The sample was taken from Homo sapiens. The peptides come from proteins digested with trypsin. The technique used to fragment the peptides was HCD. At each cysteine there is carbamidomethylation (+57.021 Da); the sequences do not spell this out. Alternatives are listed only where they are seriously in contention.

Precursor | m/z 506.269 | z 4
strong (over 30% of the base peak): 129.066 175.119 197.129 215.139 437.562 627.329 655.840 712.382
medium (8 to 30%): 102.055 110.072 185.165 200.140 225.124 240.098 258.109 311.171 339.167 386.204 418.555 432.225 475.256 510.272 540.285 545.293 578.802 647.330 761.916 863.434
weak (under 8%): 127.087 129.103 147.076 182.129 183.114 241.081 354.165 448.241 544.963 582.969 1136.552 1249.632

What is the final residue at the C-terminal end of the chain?
R, arginine.

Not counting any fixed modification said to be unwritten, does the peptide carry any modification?
Nope.

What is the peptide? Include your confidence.
EIEQVIGPHRPPELHDR, secure

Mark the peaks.
655.840 [y(11)++] | 712.382 [b(6)+] | 215.139 [a(2)+] | 437.562 [y(11)+++] | 175.119 [y(1)+] | 627.329 [y(10)++] | 102.055 [a(1)+] | 240.098 [int(EQ-H2O)] | 761.916 [y(13)++] | 258.109 [int(EQ)] | 863.434 [y(7)+] | 578.802 [y(9)++] | 418.555 [y(10)+++] | 475.256 [y(12)+++] | 510.272 [y(8)++] | 647.330 [y(11)-NH3++] | 225.124 [b(2)-H2O+] | 110.072 [Imm-H] | 432.225 [y(7)++] | 386.204 [y(9)+++] | 540.285 [y(4)+] | 354.165 [b(3)-H2O+] | 448.241 [int(GPHR)]